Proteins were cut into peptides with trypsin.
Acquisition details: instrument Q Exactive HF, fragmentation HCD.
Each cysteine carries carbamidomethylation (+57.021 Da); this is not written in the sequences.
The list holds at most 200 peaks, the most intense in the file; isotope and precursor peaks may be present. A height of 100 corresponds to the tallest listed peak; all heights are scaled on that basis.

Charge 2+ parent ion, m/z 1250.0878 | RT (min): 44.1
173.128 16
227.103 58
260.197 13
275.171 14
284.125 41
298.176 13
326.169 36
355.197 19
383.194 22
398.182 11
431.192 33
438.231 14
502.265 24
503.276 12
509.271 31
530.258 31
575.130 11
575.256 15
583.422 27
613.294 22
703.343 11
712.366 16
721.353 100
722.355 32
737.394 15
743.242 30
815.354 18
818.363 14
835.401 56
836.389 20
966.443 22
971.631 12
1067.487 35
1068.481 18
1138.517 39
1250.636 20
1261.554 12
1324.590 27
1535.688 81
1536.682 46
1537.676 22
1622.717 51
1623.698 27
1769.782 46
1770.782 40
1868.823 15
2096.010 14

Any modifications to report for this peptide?
No modifications to list.

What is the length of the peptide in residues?
It has 22 residues.

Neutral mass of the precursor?
Mass (neutral) 2498.161 Da, computed as (m/z − 1.00728) × 2.

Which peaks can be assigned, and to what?
- 173.128: a2
- 227.103: int. PE
- 275.171: y2
- 284.125: int. GPE
- 326.169: int. PEV
- 383.194: int. GPEV
- 398.182: int. PNW
- 431.192: int. FGPE
- 438.231: y3
- 502.265: b5
- 509.271: y4
- 613.294: b6-H2O
- 703.343: y6-H2O
- 712.366: b7-H2O
- 721.353: y6
- 722.355: y6 isotope
- 818.363: y7-NH3
- 835.401: y7
- 966.443: y8
- 1067.487: y9
- 1068.481: y9 isotope
- 1138.517: y10
- 1324.590: y11
- 1535.688: y13
- 1536.682: y13 isotope
- 1537.676: y13 2nd isotope
- 1622.717: y14
- 1769.782: y15
- 1770.782: y15 isotope
- 1868.823: y16

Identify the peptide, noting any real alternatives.
1. SIFGPEVFSPNWATMNPDAYQK | 0.99